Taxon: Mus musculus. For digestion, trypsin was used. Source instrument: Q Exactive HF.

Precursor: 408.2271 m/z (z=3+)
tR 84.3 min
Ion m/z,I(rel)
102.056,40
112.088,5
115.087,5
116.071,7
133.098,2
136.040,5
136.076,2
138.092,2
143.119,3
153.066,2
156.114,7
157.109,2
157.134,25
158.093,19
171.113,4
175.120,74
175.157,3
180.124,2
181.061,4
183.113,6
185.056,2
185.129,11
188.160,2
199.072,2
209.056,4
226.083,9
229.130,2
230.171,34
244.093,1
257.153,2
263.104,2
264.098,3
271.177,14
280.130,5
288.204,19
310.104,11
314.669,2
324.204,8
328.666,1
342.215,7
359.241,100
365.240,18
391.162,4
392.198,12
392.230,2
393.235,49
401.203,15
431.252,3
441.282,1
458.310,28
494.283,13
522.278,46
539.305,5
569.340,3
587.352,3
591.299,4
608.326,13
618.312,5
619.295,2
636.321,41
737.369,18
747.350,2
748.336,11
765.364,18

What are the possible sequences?
(tmt)-YENEVALR
Match confidence: very strong

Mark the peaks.
102.056 E immonium, 112.088 R-NH3 immonium, 136.076 Y immonium, 143.119 internal-VA-CO, 157.109 y1-H2O, 157.134 internal-AL-CO, 158.093 y1-NH3, 171.113 internal-VA, 175.120 y1, 180.124 y3^2, 185.129 internal-AL, 226.083 internal-EN-H2O, 230.171 cleaved tag, 244.093 internal-EN, 271.177 y2-NH3, 288.204 y2, 342.215 y3-NH3, 359.241 y3, 365.240 a1, 393.235 b1, 441.282 y4-NH3, 458.310 y4, 494.283 a2, 522.278 b2, 569.340 y5-H2O, 587.352 y5, 608.326 a3, 618.312 b3-H2O, 619.295 b3-NH3, 636.321 b3, 737.369 a4, 747.350 b4-H2O, 748.336 b4-NH3, 765.364 b4

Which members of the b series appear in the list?
b1, b2, b3 and b4.

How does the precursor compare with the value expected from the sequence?
Referenced to the computed m/z of 408.2258, the error is +3.1 ppm.